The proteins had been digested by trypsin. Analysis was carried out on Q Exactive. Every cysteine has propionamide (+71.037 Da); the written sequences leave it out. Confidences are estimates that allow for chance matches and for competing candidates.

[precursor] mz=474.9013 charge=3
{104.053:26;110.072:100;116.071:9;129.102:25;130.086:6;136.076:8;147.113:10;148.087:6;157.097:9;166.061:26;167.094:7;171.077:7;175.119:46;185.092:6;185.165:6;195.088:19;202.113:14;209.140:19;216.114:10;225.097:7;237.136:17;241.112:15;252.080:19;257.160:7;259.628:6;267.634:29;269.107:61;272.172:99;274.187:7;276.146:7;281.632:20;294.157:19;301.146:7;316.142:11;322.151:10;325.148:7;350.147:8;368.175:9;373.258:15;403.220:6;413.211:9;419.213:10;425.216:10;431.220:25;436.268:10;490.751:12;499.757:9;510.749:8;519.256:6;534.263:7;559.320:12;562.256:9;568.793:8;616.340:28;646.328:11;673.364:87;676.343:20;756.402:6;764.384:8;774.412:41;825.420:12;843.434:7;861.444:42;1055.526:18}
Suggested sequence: MHVGHSTGGGEVVR - near certain
Formula: C58H95N21O19S
Calculated monoisotopic mass: 1421.6834 Da
Precursor error: -0.9 ppm
Matched intensity: 67%
Bond coverage: 12 of 13
Residues whose order the peaks leave open: G10-E11
Annotated peaks: [(104.05, "imm M"), (110.07, "imm H"), (129.10, "int(VG-CO)"), (157.10, "int(VG)"), (167.09, "int(GH-CO)"), (175.12, "y1"), (195.09, "int(GH)"), (209.14, "int(HV-CO)"), (225.10, "int(HS)"), (237.14, "int(HV)"), (241.11, "a2"), (257.16, "y2-NH3"), (269.11, "b2"), (274.19, "y2"), (281.63, "b5++"), (294.16, "int(HVG)"), (316.14, "b6-H2O++"), (325.15, "b6++"), (368.18, "b3"), (373.26, "y3"), (431.22, "y13+++"), (490.75, "y10-H2O++"), (499.76, "y10++"), (519.26, "y11-H2O++"), (534.26, "a5"), (559.32, "y5"), (562.26, "b5"), (568.79, "y12-H2O++"), (616.34, "y6"), (646.33, "y13++"), (673.36, "y7"), (756.40, "y8-H2O"), (774.41, "y8"), (843.43, "y9-H2O"), (861.44, "y9"), (1055.53, "y11")]